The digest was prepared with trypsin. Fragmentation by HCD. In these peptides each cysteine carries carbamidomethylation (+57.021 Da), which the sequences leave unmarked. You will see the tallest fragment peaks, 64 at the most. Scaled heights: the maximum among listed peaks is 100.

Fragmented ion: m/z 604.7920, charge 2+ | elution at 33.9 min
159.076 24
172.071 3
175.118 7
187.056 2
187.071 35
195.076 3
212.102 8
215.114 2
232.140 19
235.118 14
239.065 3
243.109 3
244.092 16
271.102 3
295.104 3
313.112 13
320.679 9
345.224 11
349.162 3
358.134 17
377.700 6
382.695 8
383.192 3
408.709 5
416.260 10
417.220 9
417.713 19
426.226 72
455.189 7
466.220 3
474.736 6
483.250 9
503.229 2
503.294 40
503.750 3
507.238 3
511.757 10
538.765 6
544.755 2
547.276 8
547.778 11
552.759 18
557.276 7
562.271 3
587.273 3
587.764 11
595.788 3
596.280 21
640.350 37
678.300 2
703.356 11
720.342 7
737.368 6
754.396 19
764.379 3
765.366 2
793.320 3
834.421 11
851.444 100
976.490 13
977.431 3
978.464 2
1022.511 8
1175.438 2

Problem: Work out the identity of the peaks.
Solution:
  175.118 y1 +R
  232.140 y2 +G
  345.224 y3 +I
  416.260 y4 +A
  503.294 y5 +S
  640.350 y6 +H
  320.679 y6++
  754.396 y7 +N
  377.700 y7++
  851.444 y8 +P
  426.226 y8++
  483.250 y9++ +N
  1022.511 y10 +G
  511.757 y10++
  547.276 y11++ +A
  187.071 b2 +DA
  244.092 b3 +G
  358.134 b4 +N
  455.189 b5 +P
  793.320 b8 +NHS
  977.431 b10 +AI
  215.114 y2-NH3
  737.368 y7-NH3
  834.421 y8-NH3
  417.220 y8-H2O++
  417.713 y8-NH3++
  474.736 y9-NH3++
  538.765 y11-NH3++
  159.076 a2
  595.788 precursor-H2O++
  596.280 precursor-NH3++
  172.071 int(GN)
  212.102 int(NP)
  243.109 int(AGN)
  349.162 int(PNH)
  547.778 y11++ isotope

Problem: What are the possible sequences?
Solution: DAGNPNHSAIGR 99%

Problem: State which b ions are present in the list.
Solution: b2, b3, b4, b5, b8 and b10.